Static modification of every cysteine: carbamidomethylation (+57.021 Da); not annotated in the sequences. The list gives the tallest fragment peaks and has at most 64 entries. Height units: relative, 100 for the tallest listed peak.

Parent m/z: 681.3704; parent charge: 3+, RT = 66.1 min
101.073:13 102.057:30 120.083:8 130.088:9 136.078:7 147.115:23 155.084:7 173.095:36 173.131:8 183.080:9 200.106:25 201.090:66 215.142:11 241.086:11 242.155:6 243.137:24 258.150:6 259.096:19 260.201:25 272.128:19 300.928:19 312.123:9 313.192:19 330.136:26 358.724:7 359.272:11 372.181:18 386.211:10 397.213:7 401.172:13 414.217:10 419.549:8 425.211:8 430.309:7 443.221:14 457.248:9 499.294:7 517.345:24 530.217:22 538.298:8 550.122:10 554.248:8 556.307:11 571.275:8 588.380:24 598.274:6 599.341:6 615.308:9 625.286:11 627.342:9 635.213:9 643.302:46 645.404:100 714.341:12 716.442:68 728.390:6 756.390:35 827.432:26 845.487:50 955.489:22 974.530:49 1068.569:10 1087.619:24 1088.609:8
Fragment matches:
y1 147.115
y2 260.201
y3 359.272
y4 430.309
y5 517.345
y6 588.380
y7 645.404
y8 716.442
y8++ 358.724
y9 845.487
y10 974.530
y11 1087.619
b2 201.090
b3 272.128
b4 401.172
b5 530.217
b6 643.302
b7 756.390
b8 827.432
b9 955.489
b10 1068.569
y1-NH3 130.088
y12-H2O++ 599.341
b2-H2O 183.080
b6-H2O 625.286
a2 173.095
a6 615.308
a7 728.390
internal-AQ 200.106
internal-EI-CO 215.142
internal-EE-H2O 241.086
internal-QL 242.155
internal-EI 243.137
internal-SAV 258.150
internal-EE 259.096
internal-EAE-H2O 312.123
internal-LAQ 313.192
internal-EAE 330.136
internal-EEI 372.181
internal-AEEI 443.221
Q immonium 101.073
E immonium 102.057
Likeliest peptide: AEAEEILAQLEEAGASAVIK, confident, 99%
PTMs: none; Formula: C88H148N22O33; Theoretical neutral mass: 2041.0579 Da; Cleavages seen: 18 of 19; Protein: Large ribosomal subunit protein bL12 (rplL, A0A1D2L462); Protein's organism: Brochothrix thermosphacta; Observed mass: 2041.089 Da; Residues the ladder does not order: A1-E2

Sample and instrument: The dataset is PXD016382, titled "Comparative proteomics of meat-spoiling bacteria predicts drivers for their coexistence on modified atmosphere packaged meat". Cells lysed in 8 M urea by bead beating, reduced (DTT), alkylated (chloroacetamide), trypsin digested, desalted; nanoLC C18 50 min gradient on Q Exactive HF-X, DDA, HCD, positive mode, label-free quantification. Sample conditions: material: bacterial cells; medium: meat simulation medium; time: exponential growth phase. The sample was digested using trypsin. Fragmentation: HCD; instrument: Q Exactive HF-X.